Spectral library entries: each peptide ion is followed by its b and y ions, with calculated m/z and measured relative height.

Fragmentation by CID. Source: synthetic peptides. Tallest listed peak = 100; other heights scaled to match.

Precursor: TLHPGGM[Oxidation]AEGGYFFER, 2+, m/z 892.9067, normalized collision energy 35
352.20 | 32.1 = b3
451.23 | 1.9 = y3
598.30 | 3.8 = y4
710.33 | 1.9 = b7
717.31 | 67.9 = y13²⁺
761.36 | 1.9 = y5
785.84 | 79.2 = y14²⁺
818.38 | 7.6 = y6
875.40 | 22.6 = y7
910.41 | 3.8 = b9
1004.45 | 5.7 = y8
1075.48 | 7.6 = y9
1187.52 | 1.9 = b12
1222.52 | 1.9 = y10
1279.54 | 5.7 = y11
1336.56 | 15.1 = y12
1433.62 | 100.0 = y13
1610.69 | 3.8 = b15

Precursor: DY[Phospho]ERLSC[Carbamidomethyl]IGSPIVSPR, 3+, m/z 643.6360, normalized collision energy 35
229.64 | 3.0 = y4²⁺
272.17 | 6.0 = y2
286.18 | 2.0 = y5²⁺
334.71 | 79.0 = y6²⁺
359.06 | 41.0 = b2
378.22 | 12.0 = y7²⁺
406.73 | 3.0 = y8²⁺
422.67 | 5.0 = b6²⁺
458.27 | 50.0 = y4
463.28 | 4.0 = y9²⁺
488.11 | 18.0 = b3
502.68 | 30.0 = b7²⁺
543.29 | 20.0 = y10²⁺
559.22 | 78.0 = b8²⁺
571.36 | 37.0 = y5
586.81 | 16.0 = y11²⁺
587.73 | 43.0 = b9²⁺
631.25 | 90.0 = b10²⁺
668.41 | 100.0 = y6
679.78 | 6.0 = b11²⁺
721.40 | 6.0 = y13²⁺
736.32 | 19.0 = b12²⁺
755.44 | 29.0 = y7
757.29 | 11.0 = b5
785.92 | 42.0 = y14²⁺
812.46 | 64.0 = y8
829.37 | 16.0 = b14²⁺
844.32 | 11.0 = b6
877.89 | 6.0 = b15²⁺
907.44 | 27.0 = y15²⁺
925.55 | 13.0 = y9
1004.35 | 19.0 = b7
1085.58 | 1.0 = y10
1117.44 | 19.0 = b8
1174.46 | 7.0 = b9
1261.49 | 19.0 = b10

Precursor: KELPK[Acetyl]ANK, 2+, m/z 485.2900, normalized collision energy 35
147.11 | 9.0 = y1
234.64 | 3.0 = b4²⁺
251.65 | 1.0 = y4²⁺
258.14 | 12.0 = b2
261.16 | 9.0 = y2
300.18 | 6.0 = y5²⁺
319.70 | 2.0 = b5²⁺
332.19 | 11.0 = y3
355.22 | 15.0 = b6²⁺
356.72 | 15.0 = y6²⁺
371.23 | 37.0 = b3
412.24 | 12.0 = b7²⁺
421.24 | 8.0 = y7²⁺
468.28 | 33.0 = b4
502.30 | 7.0 = y4
599.35 | 85.0 = y5
638.39 | 7.0 = b5
709.42 | 15.0 = b6
712.44 | 70.0 = y6
823.47 | 29.0 = b7
841.48 | 100.0 = y7

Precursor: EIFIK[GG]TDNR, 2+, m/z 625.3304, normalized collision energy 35
243.13 | 9.0 = b2
289.16 | 41.0 = y2
373.22 | 3.0 = b5²⁺
374.19 | 8.0 = y5²⁺
390.20 | 18.0 = b3
404.19 | 14.0 = y3
430.73 | 20.0 = y6²⁺
503.29 | 20.0 = b4
504.27 | 97.0 = y7²⁺
505.24 | 83.0 = y4
560.81 | 7.0 = y8²⁺
745.42 | 13.0 = b5
747.37 | 100.0 = y5
846.47 | 4.0 = b6
860.46 | 30.0 = y6
961.50 | 17.0 = b7
1007.53 | 24.0 = y7
1075.54 | 2.0 = b8

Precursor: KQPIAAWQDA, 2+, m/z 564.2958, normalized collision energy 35
205.08 | 13.0 = y2
257.16 | 10.0 = b2
269.67 | 1.0 = b5²⁺
333.14 | 20.0 = y3
354.21 | 2.0 = b3
398.23 | 13.0 = b7²⁺
462.26 | 21.0 = b8²⁺
467.30 | 57.0 = b4
519.22 | 100.0 = y4
538.33 | 70.0 = b5
590.26 | 24.0 = y5
609.37 | 71.0 = b6
661.29 | 43.0 = y6
774.38 | 4.0 = y7
795.45 | 60.0 = b7
871.43 | 54.0 = y8
923.51 | 52.0 = b8
999.49 | 1.0 = y9

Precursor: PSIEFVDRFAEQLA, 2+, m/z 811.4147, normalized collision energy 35
331.20 | 2.0 = y3
427.22 | 4.0 = b4
460.24 | 2.0 = y4
546.28 | 2.0 = b9²⁺
574.29 | 3.0 = b5
581.80 | 2.0 = b10²⁺
646.32 | 8.0 = b11²⁺
673.36 | 3.0 = b6
678.35 | 2.0 = y6
710.35 | 100.0 = b12²⁺
766.89 | 62.0 = b13²⁺
788.38 | 7.0 = b7
834.45 | 5.0 = y7
944.48 | 9.0 = b8
949.47 | 7.0 = y8
1048.54 | 6.0 = y9
1091.55 | 10.0 = b9
1162.59 | 23.0 = b10
1195.61 | 6.0 = y10
1291.63 | 18.0 = b11
1324.65 | 3.0 = y11
1419.69 | 5.0 = b12

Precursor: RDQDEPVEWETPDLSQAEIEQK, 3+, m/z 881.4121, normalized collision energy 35
258.11 | 2.0 = b4²⁺
275.17 | 7.0 = y2
359.19 | 1.0 = y6²⁺
371.16 | 2.0 = b6²⁺
400.19 | 5.0 = b3
404.21 | 22.0 = y3
485.22 | 2.0 = b8²⁺
515.22 | 7.0 = b4
517.30 | 27.0 = y4
523.28 | 3.0 = y9²⁺
578.26 | 13.0 = b9²⁺
580.79 | 2.0 = y10²⁺
629.32 | 89.0 = y11²⁺
642.78 | 46.0 = b10²⁺
644.26 | 31.0 = b5
646.34 | 26.0 = y5
679.84 | 49.0 = y12²⁺
693.30 | 88.0 = b11²⁺
717.38 | 34.0 = y6
741.32 | 3.0 = b6
744.36 | 9.0 = y13²⁺
799.34 | 8.0 = b13²⁺
837.40 | 33.0 = y14²⁺
840.38 | 25.0 = b7
845.44 | 21.0 = y7
855.88 | 61.0 = b14²⁺
899.40 | 11.0 = b15²⁺
901.93 | 4.0 = y15²⁺
932.47 | 51.0 = y8
951.46 | 3.0 = y16²⁺
963.43 | 26.0 = b16²⁺
969.43 | 55.0 = b8
998.95 | 31.0 = b17²⁺
999.99 | 23.0 = y17²⁺
1045.55 | 8.0 = y9
1063.47 | 45.0 = b18²⁺
1064.51 | 20.0 = y18²⁺
1120.01 | 100.0 = b19²⁺
1122.02 | 2.0 = y19²⁺
1155.51 | 15.0 = b9
1160.58 | 8.0 = y10
1184.53 | 28.0 = b20²⁺
1186.05 | 9.0 = y20²⁺
1248.56 | 25.0 = b21²⁺
1257.63 | 84.0 = y11
1284.55 | 22.0 = b10
1358.68 | 25.0 = y12
1385.60 | 35.0 = b11
1487.72 | 4.0 = y13

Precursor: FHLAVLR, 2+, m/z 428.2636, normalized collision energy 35
175.12 | 5.0 = y1
235.13 | 1.0 = b4²⁺
284.67 | 1.0 = b5²⁺
285.13 | 77.0 = b2
286.20 | 10.0 = y5²⁺
288.20 | 4.0 = y2
354.73 | 38.0 = y6²⁺
387.27 | 6.0 = y3
398.22 | 29.0 = b3
458.31 | 35.0 = y4
469.26 | 3.0 = b4
568.32 | 2.0 = b5
571.39 | 100.0 = y5
681.41 | 2.0 = b6

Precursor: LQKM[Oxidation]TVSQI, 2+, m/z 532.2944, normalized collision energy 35
242.15 | 32.6 = b2
260.16 | 8.1 = y2
347.19 | 37.2 = y3
359.20 | 2.3 = b6²⁺
370.24 | 3.5 = b3
402.72 | 11.6 = b7²⁺
411.72 | 11.6 = y7²⁺
446.26 | 7.0 = y4
466.75 | 82.6 = b8²⁺
475.75 | 32.6 = y8²⁺
517.28 | 9.3 = b4
547.31 | 2.3 = y5
618.33 | 9.3 = b5
694.34 | 12.8 = y6
717.40 | 89.6 = b6
804.43 | 23.3 = b7
822.44 | 100.0 = y7
932.49 | 7.0 = b8
950.50 | 3.5 = y8

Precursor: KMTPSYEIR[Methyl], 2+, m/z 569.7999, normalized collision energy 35
189.13 | 4.0 = y1
260.14 | 11.0 = b2
302.22 | 43.0 = y2
361.19 | 15.0 = b3
389.71 | 10.0 = y6²⁺
431.26 | 7.0 = y3
440.23 | 11.0 = y7²⁺
594.32 | 3.0 = y4
681.36 | 5.0 = y5
778.41 | 100.0 = y6
837.38 | 37.0 = b7
879.46 | 79.0 = y7
950.47 | 4.0 = b8
1010.50 | 74.0 = y8